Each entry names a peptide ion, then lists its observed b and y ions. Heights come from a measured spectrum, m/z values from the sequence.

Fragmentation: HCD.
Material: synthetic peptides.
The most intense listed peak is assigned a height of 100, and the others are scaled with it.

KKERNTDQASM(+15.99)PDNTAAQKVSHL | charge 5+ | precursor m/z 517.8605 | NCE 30
[129.102]=31 b2++
[132.102]=6 y1
[269.161]=12 y2
[356.193]=11 y3
[386.867]=5 b10+++
[427.558]=26 y12+++
[436.733]=9 b7++
[455.261]=11 y4
[500.762]=40 b8++
[534.793]=23 y10++
[536.281]=48 b9++
[579.797]=47 b10++
[583.356]=10 y5
[592.307]=10 y11++
[640.833]=100 y12++
[653.314]=16 b11++
[711.415]=8 y6
[714.351]=6 y13++
[782.452]=14 y7
[853.489]=8 y8

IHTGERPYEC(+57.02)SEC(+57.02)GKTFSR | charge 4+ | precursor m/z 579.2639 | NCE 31
[175.119]=7 y1
[251.150]=45 b2
[262.151]=4 y2
[348.195]=3 y6++
[352.198]=3 b3
[409.219]=7 y3
[428.211]=10 y7++
[492.732]=1 y8++
[510.267]=24 y4
[536.248]=3 y9++
[538.262]=1 b5
[592.931]=2 y14+++
[616.263]=6 y10++
[622.280]=1 b10++
[635.945]=1 y15+++
[638.362]=2 y5
[654.953]=19 y16+++
[665.796]=2 b11++
[680.785]=2 y11++
[688.635]=100 y17+++
[695.383]=8 y6
[734.321]=9 y18+++
[810.843]=4 y13++
[855.414]=7 y7
[981.925]=1 y16++
[984.457]=2 y8
[1071.489]=2 y9

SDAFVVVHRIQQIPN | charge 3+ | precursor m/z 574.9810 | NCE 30
[133.061]=11 y1
[203.066]=20 b2
[230.114]=100 y2
[274.103]=12 b3
[343.198]=3 y3
[421.172]=10 b4
[506.272]=2 b9++
[520.240]=8 b5
[562.814]=1 b10++
[619.309]=4 b6
[626.844]=13 b11++
[651.886]=1 y11++
[690.873]=77 b12++
[718.377]=2 b7
[725.420]=4 y12++
[747.415]=28 b13++
[760.938]=3 y13++
[818.452]=1 y14++
[855.436]=2 b8
[1005.559]=2 y8
[1011.537]=1 b9
[1104.627]=1 y9

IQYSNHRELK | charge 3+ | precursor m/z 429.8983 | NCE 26
[147.113]=19 y1
[242.150]=11 b2
[260.197]=6 y2
[442.241]=11 y7++
[523.773]=100 y8++
[587.802]=56 y9++

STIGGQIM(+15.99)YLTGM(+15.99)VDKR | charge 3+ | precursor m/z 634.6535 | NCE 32
[175.119]=27 y1
[189.087]=52 b2
[302.171]=2 b3
[303.214]=70 y2
[359.193]=4 b4
[361.187]=4 y6++
[411.711]=5 y7++
[418.241]=8 y3
[468.253]=4 y8++
[517.309]=8 y4
[549.784]=7 y9++
[623.302]=23 y10++
[657.357]=12 b7
[664.345]=4 y5
[679.844]=21 y11++
[721.366]=24 y6
[743.873]=3 y12++
[772.384]=25 y13++
[800.895]=100 y14++
[804.392]=4 b8
[822.414]=48 y7
[857.437]=30 y15++
[935.498]=25 y8
[1098.561]=25 y9
[1181.587]=16 b11
[1245.597]=14 y10
[1358.681]=3 y11

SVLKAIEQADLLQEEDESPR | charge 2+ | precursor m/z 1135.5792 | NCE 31
[175.119]=7 y1
[187.108]=41 b2
[272.172]=21 y2
[300.192]=23 b3
[359.204]=35 y3
[428.287]=24 b4
[488.246]=54 y4
[499.324]=100 b5
[603.273]=19 y5
[612.408]=54 b6
[705.404]=2 b13++
[732.316]=22 y6
[741.451]=30 b7
[861.358]=34 y7
[869.509]=17 b8
[940.546]=16 b9
[985.987]=32 y17++
[989.417]=45 y8
[1042.529]=28 y18++
[1055.573]=27 b10
[1102.501]=38 y9
[1168.657]=11 b11
[1215.585]=49 y10
[1281.741]=13 b12
[1330.612]=37 y11
[1401.649]=46 y12
[1409.800]=2 b13
[1529.708]=31 y13
[1658.750]=27 y14
[1771.834]=12 y15
[1842.872]=12 y16

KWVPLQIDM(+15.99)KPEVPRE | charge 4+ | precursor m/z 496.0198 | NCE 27
[148.060]=100 y1
[256.155]=1 b4++
[312.697]=1 b5++
[315.166]=6 y5++
[363.693]=1 y6++
[376.726]=2 b6++
[401.214]=4 y3
[410.545]=2 y10+++
[414.250]=20 b3
[427.740]=2 y7++
[453.231]=1 y11+++
[501.258]=7 y8++
[511.303]=20 b4
[523.276]=3 y13+++
[558.771]=21 y9++
[615.313]=37 y10++
[618.326]=1 y15+++
[624.387]=16 b5
[629.325]=1 y5
[679.343]=12 y11++
[726.378]=12 y6
[752.445]=5 b6

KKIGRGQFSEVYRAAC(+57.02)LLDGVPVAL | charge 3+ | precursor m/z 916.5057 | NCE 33
[132.102]=12 y1
[203.139]=29 y2
[257.197]=2 b2
[302.207]=6 y3
[370.281]=1 b3
[384.746]=1 b7++
[399.260]=100 y4
[498.329]=1 y5
[501.796]=1 b9++
[566.317]=2 b10++
[583.404]=4 b5
[615.851]=2 b11++
[640.425]=1 b6
[697.383]=1 b12++
[775.434]=5 b13++
[810.952]=1 b14++
[846.471]=4 b15++
[916.982]=2 y17++
[926.486]=2 b16++
[983.028]=11 b17++
[1039.570]=5 b18++
[1097.083]=34 b19++
[1125.594]=50 b20++
[1131.627]=3 b10
[1175.128]=39 b21++
[1273.189]=2 b23++

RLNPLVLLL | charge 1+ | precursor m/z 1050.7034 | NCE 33
[245.186]=7 y2
[270.192]=30 b2
[384.235]=98 b3
[481.288]=7 b4
[594.372]=33 b5
[667.475]=21 y6
[693.441]=50 b6
[806.525]=58 b7
[919.609]=100 b8

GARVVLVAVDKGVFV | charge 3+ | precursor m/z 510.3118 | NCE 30
[118.086]=56 y1
[265.155]=34 y2
[298.698]=15 b6++
[348.232]=4 b7++
[383.750]=5 b8++
[384.235]=4 b4
[421.245]=4 y4
[483.304]=28 b5
[549.340]=7 y5
[583.356]=17 b12++
[596.388]=100 b6
[632.890]=20 b13++
[664.366]=26 y6
[695.456]=58 b7
[763.435]=30 y7
[766.493]=38 b8
[834.472]=38 y8
[865.562]=15 b9
[933.540]=6 y9
[980.589]=10 b10

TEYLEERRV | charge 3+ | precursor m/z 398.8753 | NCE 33
[118.086]=6 y1
[215.648]=15 y3++
[231.098]=14 b2
[274.187]=4 y2
[280.169]=25 y4++
[344.690]=7 y5++
[401.233]=25 y6++
[430.288]=5 y3
[482.764]=100 y7++
[539.270]=3 b8++
[547.285]=41 y8++
[559.331]=2 y4
[688.374]=3 y5
[801.458]=2 y6

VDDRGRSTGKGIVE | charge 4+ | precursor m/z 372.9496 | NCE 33
[148.060]=100 y1
[215.103]=4 b2
[247.129]=31 y2
[350.180]=3 b6++
[352.203]=14 y7++
[377.195]=9 b11+++
[387.223]=2 y11+++
[414.890]=7 b12+++
[425.565]=11 y12+++
[463.908]=26 y13+++
[472.731]=3 b9++
[536.778]=16 b10++
[565.289]=30 b11++
[621.831]=18 b12++

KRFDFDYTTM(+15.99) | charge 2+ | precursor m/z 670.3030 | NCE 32
[166.053]=100 y1
[267.101]=92 y2
[285.203]=5 b2
[347.687]=1 b5++
[368.149]=10 y3
[405.201]=10 b6++
[432.272]=2 b3
[486.732]=8 b7++
[531.212]=3 y4
[537.256]=5 b8++
[547.299]=26 b4
[587.780]=4 b9++
[694.367]=8 b5
[809.394]=85 b6
[972.457]=31 b7
[1073.505]=22 b8
[1174.553]=8 b9

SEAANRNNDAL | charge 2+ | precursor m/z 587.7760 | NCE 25
[132.102]=20 y1
[203.139]=26 y2
[217.082]=81 b2
[288.119]=41 b3
[318.166]=4 y3
[359.156]=13 b4
[429.197]=4 b8++
[473.199]=2 b5
[479.739]=15 y9++
[486.710]=100 b9++
[522.229]=57 b10++
[544.260]=3 y10++
[546.252]=2 y5
[629.300]=10 b6
[702.353]=10 y6
[743.343]=9 b7
[816.396]=35 y7
[857.386]=16 b8
[887.433]=39 y8
[958.470]=73 y9
[972.413]=41 b9
[1043.450]=31 b10